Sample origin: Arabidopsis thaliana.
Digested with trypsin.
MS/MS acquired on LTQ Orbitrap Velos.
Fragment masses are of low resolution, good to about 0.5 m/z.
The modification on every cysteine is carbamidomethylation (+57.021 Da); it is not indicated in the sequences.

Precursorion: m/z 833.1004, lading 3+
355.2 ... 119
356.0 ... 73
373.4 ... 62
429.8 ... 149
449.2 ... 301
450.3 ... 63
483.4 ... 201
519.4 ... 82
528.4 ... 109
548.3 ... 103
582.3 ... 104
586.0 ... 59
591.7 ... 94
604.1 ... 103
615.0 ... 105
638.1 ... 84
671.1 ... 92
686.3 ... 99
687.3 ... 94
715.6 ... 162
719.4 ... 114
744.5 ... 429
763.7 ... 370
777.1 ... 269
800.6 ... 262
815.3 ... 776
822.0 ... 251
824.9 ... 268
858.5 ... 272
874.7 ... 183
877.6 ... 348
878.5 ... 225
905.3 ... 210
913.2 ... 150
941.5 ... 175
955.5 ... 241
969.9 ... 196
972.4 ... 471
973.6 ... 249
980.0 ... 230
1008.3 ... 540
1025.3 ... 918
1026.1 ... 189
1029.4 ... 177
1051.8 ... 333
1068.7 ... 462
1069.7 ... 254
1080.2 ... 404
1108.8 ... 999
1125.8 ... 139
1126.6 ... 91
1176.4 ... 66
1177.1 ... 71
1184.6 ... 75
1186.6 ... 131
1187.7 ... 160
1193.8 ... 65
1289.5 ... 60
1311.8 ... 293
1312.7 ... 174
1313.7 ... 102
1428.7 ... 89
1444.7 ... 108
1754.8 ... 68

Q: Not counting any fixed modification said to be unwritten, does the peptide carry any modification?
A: None to report.

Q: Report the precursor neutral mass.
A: A neutral mass of 2496.279 Da follows from (m/z − 1.00728) × 3.

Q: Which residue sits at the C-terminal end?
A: Lysine, written K.

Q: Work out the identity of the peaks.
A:
- y4, 449.2
- y5 +V, 548.3
- y7 +PV, 744.5
- y8 +N, 858.5
- y8^2, 429.8
- y9 +N, 972.4
- y11 +DV, 1186.6
- y13^2 +GW, 715.6
- y18^2, 1008.3
- b5, 483.4
- b6 +V, 582.3
- b9 +CNV, 955.5
- b11 +LG, 1125.8
- b12 +W, 1311.8
- b14^2 +DV, 763.7
- b16^2 +NN, 877.6
- b19^2 +PVV, 1025.3
- b22^2 +SSQ, 1176.4
- b10 or b20^2, 1068.7
- y4 iso1, 450.3
- y9 iso1, 973.6
- b11 iso1, 1126.6
- b12 iso1, 1312.7

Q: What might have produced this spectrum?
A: ALAQVVCNVLGWDVNNPVVSSQK
Est. probability: 99%

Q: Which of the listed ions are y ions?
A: y4, y5, y7, y8, y9, y11, y13 and y18.

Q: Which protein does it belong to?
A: GDP-Man:Man(1)GlcNAc(2)-PP-Dol alpha-1,3-mannosyltransferase (AN1_LOCUS6924, A0A654EQE2), residues 252 to 274 (shared; other genes: 4).